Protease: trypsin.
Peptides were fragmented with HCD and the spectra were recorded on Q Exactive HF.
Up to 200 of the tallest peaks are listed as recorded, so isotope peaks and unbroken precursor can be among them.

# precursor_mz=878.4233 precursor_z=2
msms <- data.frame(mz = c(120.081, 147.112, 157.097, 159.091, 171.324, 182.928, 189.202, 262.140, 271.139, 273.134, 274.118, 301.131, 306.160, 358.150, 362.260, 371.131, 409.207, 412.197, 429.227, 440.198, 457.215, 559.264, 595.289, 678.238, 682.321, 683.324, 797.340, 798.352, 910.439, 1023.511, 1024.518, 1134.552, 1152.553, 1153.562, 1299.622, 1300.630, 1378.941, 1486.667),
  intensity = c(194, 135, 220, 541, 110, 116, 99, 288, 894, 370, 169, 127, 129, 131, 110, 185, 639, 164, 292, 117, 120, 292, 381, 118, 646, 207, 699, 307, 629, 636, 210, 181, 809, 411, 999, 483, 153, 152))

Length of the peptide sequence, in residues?
14 residues in total.

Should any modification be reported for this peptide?
No, nothing to report.

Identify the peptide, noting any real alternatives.
VGNWFELLDSWFDK
How sure: firm

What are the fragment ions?
- 1299.622: y10
- 271.139: b3
- 1152.553: y9
- 797.340: y6
- 682.321: y5
- 409.207: y3
- 1023.511: y8
- 910.439: y7
- 159.091: imm W
- 1300.630: y10 M+1
- 1153.562: y9 M+1
- 595.289: y4
- 273.134: int NW-CO
- 262.140: y2
- 157.097: b2
- 1024.518: y8 M+1
- 683.324: y5 M+1
- 120.081: imm F
- 1134.552: y9-H2O
- 274.118: int SW
- 147.112: y1
- 358.150: int GNW
- 301.131: int NW
- 457.215: b4
- 440.198: b4-NH3

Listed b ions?
b2, b3 and b4.

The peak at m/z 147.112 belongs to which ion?
m/z 147.112, ion y1, the last residue (K), charge 1+.

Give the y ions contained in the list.
y1, y2, y3, y4, y5, y6, y7, y8, y9 and y10.